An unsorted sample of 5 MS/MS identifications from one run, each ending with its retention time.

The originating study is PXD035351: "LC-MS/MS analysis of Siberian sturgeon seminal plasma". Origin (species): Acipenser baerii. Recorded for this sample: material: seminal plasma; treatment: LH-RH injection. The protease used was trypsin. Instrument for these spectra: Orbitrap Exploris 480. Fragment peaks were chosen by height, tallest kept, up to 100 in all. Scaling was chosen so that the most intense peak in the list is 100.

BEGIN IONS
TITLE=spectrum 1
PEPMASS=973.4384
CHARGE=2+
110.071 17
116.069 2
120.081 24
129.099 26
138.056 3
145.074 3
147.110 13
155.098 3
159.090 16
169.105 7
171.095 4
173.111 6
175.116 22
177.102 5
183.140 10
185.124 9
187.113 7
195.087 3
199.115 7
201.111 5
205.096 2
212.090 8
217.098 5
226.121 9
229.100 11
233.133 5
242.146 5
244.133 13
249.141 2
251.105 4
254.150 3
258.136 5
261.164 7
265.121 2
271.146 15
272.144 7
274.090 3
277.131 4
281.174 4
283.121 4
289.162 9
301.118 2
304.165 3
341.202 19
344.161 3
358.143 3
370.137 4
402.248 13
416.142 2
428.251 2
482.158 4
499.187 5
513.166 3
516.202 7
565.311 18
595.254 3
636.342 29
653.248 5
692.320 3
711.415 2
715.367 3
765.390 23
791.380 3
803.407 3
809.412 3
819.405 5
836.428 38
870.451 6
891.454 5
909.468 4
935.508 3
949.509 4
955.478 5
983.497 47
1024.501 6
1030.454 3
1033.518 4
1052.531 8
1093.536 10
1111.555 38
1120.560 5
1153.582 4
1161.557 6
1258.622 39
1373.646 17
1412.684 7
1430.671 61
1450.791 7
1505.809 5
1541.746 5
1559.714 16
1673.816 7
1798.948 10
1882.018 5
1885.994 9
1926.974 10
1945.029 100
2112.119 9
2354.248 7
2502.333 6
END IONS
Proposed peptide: SANNEGDFQFAEAYLNR (almost certain)
Interpreted peaks: Imm-F 120.081, y1 175.116, y2 289.162, b4-NH3 370.137, y3 402.248, internal NEGD 416.142, b5 516.202, y4 565.311, y5 636.342, y6 765.390, y7-NH3 819.405, y7 836.428, y8 983.497, y9-H2O 1093.536, y9 1111.555, y10 1258.622, y11 1373.646, y12 1430.671, y13 1559.714
Retention time: 56.5 min

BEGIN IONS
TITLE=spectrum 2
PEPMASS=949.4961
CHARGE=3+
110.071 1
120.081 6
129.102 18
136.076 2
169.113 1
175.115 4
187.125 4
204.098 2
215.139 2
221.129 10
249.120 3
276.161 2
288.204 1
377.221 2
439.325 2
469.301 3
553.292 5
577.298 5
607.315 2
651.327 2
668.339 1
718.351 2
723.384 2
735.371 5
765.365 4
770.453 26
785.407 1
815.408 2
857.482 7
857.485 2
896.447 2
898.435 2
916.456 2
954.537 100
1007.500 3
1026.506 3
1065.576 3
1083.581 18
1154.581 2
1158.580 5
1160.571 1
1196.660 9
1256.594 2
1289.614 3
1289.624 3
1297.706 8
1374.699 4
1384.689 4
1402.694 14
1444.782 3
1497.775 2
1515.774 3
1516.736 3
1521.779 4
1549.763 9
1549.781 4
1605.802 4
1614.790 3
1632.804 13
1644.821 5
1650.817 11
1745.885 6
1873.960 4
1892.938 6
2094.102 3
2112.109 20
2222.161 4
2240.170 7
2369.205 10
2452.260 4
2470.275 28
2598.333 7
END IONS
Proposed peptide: TFKTEQPGRDELFTLEPSPGQLSIR (almost certain)
Interpreted peaks: Imm-F 120.081, internal TL 215.139, a2 221.129, b2 249.120, y2 288.204, b3 377.221, b5 607.315, internal PGRDEL 668.339, b6 735.371, y7 770.453, y8 857.485, y9 954.537, y10-H2O 1065.576, y10 1083.581, b10 1160.571, y11 1196.660, b11 1289.614, y12 1297.706, a12 1374.699, b12-H2O 1384.689, b12 1402.694, y13 1444.782, a13 1521.779, b13 1549.763, b14-H2O 1632.804, b14 1650.817, b15-H2O 1745.885, b16 1892.938, y19-H2O 2094.102, y19 2112.109, y20-H2O 2222.161, y20 2240.170, y21 2369.205, y22-H2O 2452.260, y22 2470.275, y23 2598.333
Retention time: 49.8 min

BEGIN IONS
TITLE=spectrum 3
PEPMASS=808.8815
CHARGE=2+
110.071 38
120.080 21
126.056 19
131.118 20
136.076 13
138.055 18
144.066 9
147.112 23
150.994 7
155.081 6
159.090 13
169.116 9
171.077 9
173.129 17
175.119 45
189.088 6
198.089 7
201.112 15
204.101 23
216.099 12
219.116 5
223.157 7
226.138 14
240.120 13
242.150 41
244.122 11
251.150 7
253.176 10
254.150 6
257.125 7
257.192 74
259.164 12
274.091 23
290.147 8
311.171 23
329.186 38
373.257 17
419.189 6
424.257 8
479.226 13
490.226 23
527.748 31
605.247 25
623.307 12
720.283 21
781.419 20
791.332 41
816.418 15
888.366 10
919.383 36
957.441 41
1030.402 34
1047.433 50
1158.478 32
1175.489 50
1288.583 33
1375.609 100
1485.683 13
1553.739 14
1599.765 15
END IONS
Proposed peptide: IQSLQQQADDAEDR (almost certain)
Interpreted peaks: y1 175.119, internal QS-H2O 198.089, internal QS 216.099, b2 242.150, internal QQ 257.125, y2 290.147, b3-H2O 311.171, b3 329.186, y3 419.189, b4-H2O 424.257, y4 490.226, y5 605.247, y6 720.283, y8 919.383, y9-NH3 1030.402, y9 1047.433, y10-NH3 1158.478, y10 1175.489, y11 1288.583, y12 1375.609, y13-H2O 1485.683
Retention time: 16.2 min

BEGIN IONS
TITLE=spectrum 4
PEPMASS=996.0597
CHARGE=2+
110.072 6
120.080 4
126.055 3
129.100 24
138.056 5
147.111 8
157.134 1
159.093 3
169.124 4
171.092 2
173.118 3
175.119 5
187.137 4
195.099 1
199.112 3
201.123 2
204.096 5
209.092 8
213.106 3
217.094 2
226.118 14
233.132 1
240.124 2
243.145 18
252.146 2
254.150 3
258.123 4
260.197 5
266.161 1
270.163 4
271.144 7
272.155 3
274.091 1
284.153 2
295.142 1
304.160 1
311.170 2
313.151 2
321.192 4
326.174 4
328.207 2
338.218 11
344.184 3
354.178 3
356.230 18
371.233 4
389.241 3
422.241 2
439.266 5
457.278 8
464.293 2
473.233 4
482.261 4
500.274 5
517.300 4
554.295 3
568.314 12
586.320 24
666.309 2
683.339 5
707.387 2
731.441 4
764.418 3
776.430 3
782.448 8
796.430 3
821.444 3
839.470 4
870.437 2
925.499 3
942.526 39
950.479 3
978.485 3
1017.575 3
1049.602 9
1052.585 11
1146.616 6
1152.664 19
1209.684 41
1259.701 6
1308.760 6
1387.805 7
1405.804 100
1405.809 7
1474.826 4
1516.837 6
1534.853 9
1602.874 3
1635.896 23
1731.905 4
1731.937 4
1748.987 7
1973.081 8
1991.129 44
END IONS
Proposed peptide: NKLTEPVGPLPNTLQELK (almost certain)
Interpreted peaks: y1 147.111, b2-NH3 226.118, b2 243.145, internal PVG 254.150, y2 260.197, internal PNT-H2O 295.142, internal PNT 313.151, internal EPV 326.174, b3-H2O 338.218, internal LTE 344.184, b3 356.230, y3-H2O 371.233, y3 389.241, internal PLPN 422.241, b4-H2O 439.266, b4 457.278, y4-NH3 500.274, y4 517.300, internal PNTLQ 554.295, b5-H2O 568.314, b5 586.320, internal PNTLQE 683.339, y6 731.441, b7 782.448, b8-H2O 821.444, b8 839.470, y8-NH3 925.499, y8 942.526, b10 1049.602, y10 1152.664, y11 1209.684, y12 1308.760, y13-H2O 1387.805, y13 1405.804, b14 1474.826, y14-H2O 1516.837, y14 1534.853, b15 1602.874, y15 1635.896, b16 1731.937, y16 1748.987, parent 1991.129
Retention time: 46.2 min

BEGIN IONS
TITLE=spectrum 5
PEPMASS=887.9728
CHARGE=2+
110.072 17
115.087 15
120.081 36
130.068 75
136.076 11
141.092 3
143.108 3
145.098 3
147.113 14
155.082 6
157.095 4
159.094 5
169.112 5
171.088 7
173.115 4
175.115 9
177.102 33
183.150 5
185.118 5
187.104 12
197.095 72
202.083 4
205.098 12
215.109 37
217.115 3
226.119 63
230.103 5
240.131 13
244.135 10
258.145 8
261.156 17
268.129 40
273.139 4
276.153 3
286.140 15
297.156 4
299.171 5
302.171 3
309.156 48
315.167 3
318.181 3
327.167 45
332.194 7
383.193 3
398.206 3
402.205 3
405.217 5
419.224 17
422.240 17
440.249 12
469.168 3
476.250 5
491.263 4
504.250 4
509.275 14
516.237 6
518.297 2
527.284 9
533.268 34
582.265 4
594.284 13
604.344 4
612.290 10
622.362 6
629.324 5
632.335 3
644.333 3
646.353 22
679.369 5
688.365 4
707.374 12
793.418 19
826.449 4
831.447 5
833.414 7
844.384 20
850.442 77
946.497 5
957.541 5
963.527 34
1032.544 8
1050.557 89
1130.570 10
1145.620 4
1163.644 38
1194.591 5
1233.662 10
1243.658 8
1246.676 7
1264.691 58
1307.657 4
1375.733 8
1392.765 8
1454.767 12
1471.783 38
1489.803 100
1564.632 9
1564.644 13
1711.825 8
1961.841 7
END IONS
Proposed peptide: [+42.0106]-ATAPQTLSLGFINSANK (almost certain)
Interpreted peaks: Imm-F 120.081, y1 147.113, internal GF-CO 177.102, b2-H2O 197.095, internal NS 202.083, internal GF 205.098, internal PQ 226.119, a3 258.145, y2 261.156, b3-H2O 268.129, b3 286.140, internal APQ 297.156, internal TLS 302.171, internal PQT-H2O 309.156, y3-NH3 315.167, internal LGF 318.181, internal PQT 327.167, y3 332.194, b4 383.193, internal TAPQ 398.206, internal SLGF 405.217, y4 419.224, internal PQTL 440.249, y5-NH3 516.237, internal PQTLS 527.284, y5 533.268, b6-H2O 594.284, y6-NH3 629.324, y6 646.353, y13-NH3^2+ 688.365, b7-H2O 707.374, y7 793.418, y16^2+ 831.447, y8-NH3 833.414, y8 850.442, y9-NH3 946.497, y9 963.527, y10-H2O 1032.544, y10 1050.557, y11 1163.644, y12-H2O 1246.676, y12 1264.691, y13-NH3 1375.733, y14-H2O 1471.783, y14 1489.803
Retention time: 69.5 min